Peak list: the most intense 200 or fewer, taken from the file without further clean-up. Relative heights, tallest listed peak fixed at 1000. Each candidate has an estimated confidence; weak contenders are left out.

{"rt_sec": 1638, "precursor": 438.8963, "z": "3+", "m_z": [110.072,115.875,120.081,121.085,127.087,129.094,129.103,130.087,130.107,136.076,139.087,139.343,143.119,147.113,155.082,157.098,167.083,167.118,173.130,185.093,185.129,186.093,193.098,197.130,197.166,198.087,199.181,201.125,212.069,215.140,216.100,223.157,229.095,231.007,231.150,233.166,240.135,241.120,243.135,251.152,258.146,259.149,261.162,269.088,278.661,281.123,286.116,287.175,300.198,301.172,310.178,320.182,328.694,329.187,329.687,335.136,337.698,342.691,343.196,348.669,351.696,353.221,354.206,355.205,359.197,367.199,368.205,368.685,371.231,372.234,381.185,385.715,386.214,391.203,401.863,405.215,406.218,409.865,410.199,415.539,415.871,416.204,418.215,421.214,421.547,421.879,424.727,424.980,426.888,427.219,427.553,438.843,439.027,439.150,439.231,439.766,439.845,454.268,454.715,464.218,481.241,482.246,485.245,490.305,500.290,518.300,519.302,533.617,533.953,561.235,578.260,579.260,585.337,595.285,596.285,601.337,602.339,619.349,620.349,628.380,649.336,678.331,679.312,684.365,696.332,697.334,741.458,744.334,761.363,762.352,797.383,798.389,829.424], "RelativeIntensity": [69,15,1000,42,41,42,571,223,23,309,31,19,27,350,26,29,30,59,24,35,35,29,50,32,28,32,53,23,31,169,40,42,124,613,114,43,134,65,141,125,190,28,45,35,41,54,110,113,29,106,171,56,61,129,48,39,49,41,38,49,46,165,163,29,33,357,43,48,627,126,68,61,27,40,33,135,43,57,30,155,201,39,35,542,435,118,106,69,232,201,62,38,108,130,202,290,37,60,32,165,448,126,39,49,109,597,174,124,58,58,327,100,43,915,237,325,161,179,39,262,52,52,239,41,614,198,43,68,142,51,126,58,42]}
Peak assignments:
- 147.113: y1
- 310.178: y2
- 367.199: y3
- 481.241: y4
- 595.285: y5
- 696.332: y6
- 348.669: y6(2+)
- 797.383: y7
- 258.146: b2
- 371.231: b3
- 518.300: b4
- 619.349: b5
- 129.103: y1-18
- 130.087: y1-17
- 464.218: y4-17
- 578.260: y5-17
- 678.331: y6-18
- 679.312: y6-17
- 240.135: b2-18
- 353.221: b3-18
- 354.206: b3-17
- 500.290: b4-18
- 601.337: b5-18
- 301.172: b5-18(2+)
- 351.696: b6-18(2+)
- 490.305: a4
- 198.087: int. TN-18
- 215.140: int. EI-28
- 216.100: int. TN
- 229.095: int. NN
- 233.166: int. IF-28
- 243.135: int. EI
- 261.162: int. IF
- 286.116: int. NNG
- 335.136: int. NGY
- 120.081: imm(F)
- 136.076: imm(Y)
- 121.085: imm(F) iso1
- 130.107: y1-18 iso1
- 259.149: b2 iso1
- 368.205: y3 iso1
- 372.234: b3 iso1
- 482.246: y4 iso1
- 519.302: b4 iso1
- 579.260: y5-17 iso1
- 596.285: y5 iso1
- 602.339: b5-18 iso1
- 620.349: b5 iso1
- 697.334: y6 iso1
- 798.389: y7 iso1
Leading candidate: KEIFTTNNGYK
Reliability: near certain, 99%
Mass error: +4.2 ppm
Explained intensity: 60%
Bonds covered: 9 of 10
Taxon: Homo sapiens
Observed mass: 1313.667 Da

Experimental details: The sample analysed here came from Homo sapiens. Enzyme used for proteolysis: trypsin. Fragmentation method: HCD.